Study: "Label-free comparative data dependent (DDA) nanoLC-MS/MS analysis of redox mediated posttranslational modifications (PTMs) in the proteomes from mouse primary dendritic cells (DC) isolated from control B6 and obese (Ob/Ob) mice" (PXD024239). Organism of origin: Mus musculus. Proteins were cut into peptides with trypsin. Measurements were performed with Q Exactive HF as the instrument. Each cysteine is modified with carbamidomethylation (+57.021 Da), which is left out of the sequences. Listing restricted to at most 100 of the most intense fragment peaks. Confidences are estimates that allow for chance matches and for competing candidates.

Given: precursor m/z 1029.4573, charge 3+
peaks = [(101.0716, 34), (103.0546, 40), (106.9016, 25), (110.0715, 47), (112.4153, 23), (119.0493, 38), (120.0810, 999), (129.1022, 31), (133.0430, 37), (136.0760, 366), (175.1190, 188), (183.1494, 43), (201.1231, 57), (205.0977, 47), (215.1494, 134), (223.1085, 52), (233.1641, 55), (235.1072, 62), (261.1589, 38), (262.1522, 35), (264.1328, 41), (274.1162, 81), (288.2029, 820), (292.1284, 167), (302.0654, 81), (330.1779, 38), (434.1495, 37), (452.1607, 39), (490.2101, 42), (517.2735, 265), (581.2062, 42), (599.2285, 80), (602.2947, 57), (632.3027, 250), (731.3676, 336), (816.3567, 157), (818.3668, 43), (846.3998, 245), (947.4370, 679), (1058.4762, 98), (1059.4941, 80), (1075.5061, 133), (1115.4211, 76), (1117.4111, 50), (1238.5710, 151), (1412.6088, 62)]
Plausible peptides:
* FGSFCPTTCGIADFLSSYQTDVDNDLR (fairly high)
Matched intensity: 84%; Cleavages seen: 14 of 26; Residues whose order the peaks leave open: F1-G2, F4-C5, P6-G10, I11-L15, N24-D25
Peaks accounted for:
120.0810: F immonium
288.2029: y2
947.4370: y8
136.0760: Y immonium
731.3676: y6
517.2735: y4
632.3027: y5
846.3998: y7
175.1190: y1
292.1284: b3
1238.5710: y10
1075.5061: y9
1058.4762: y9-NH3
274.1162: b3-H2O
599.2285: b5
1115.4211: b10
235.1072: internal SF
1412.6088: y12
201.1231: internal LS
233.1641: internal FL-CO
205.0977: b2
581.2062: b5-H2O
264.1328: a3
452.1607: internal GSFC
261.1589: internal FL
133.0430: C(cam) immonium
101.0716: Q immonium